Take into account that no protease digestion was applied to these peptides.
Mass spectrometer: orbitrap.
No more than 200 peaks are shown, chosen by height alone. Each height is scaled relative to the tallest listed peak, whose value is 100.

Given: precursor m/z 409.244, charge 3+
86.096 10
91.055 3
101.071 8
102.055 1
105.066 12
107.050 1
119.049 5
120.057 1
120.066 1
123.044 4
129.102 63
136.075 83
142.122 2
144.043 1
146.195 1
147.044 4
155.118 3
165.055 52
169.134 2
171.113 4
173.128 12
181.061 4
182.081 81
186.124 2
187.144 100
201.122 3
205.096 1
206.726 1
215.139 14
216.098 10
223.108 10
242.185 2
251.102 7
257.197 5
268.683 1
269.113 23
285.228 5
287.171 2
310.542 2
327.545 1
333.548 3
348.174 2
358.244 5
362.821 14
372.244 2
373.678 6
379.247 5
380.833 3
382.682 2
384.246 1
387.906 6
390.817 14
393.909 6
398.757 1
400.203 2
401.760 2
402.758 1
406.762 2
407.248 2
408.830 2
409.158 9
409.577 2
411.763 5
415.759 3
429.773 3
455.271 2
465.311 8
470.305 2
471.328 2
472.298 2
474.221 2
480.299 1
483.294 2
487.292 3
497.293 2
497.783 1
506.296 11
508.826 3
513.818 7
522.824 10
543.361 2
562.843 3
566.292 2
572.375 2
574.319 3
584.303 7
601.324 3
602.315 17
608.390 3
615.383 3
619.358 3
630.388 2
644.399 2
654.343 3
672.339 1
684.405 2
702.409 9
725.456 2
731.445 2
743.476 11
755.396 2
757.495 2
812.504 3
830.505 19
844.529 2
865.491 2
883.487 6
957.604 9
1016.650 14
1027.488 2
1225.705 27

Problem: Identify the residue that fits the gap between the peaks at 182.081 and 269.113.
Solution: A gap of 87.032 fits serine (S), residue mass 87.032.

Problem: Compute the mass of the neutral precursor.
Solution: Take the m/z, subtract 1.00728, multiply what remains by 3, and you get 1224.710 Da.

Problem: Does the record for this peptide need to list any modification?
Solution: No modification to report.

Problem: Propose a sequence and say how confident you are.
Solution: TLKKTGKTVSY
Certainty: very high

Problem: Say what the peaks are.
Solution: 187.144 (a2+), 136.075 (immonium Y), 182.081 (y1+), 1225.705 (precursor+), 269.113 (y2+), 215.139 (b2+), 173.128 (internal TV-CO), 506.296 (y9++), 86.096 (immonium L/I), 522.824 (b10++), 957.604 (b9+), 513.818 (b10-H2O++), 251.102 (y2-H2O+), 883.487 (y8+), 358.244 (internal KKT), 257.197 (internal KK), 379.247 (b7++), 201.122 (internal TV), 429.773 (b8++), 562.843 (y10++), 654.343 (y6+), 755.396 (y7+), 470.305 (b9-H2O++), 242.185 (internal LK), 757.495 (b7+), 471.328 (b4+), 186.124 (internal GK), 497.293 (y9-H2O++), 287.171 (internal KTG), 572.375 (b5+), 497.783 (y9-NH3++)

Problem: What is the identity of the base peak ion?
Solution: The ion a2+ gives the peak at m/z 187.144; it corresponds to the first 2 residues (TL), charge 1+, minus CO.

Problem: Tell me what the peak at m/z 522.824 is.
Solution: Peak m/z 522.824 -> b10++: the first 10 residues (TLKKTGKTVS), charge 2+.

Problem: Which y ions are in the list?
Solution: y1, y2, y6, y7, y8, y9 and y10.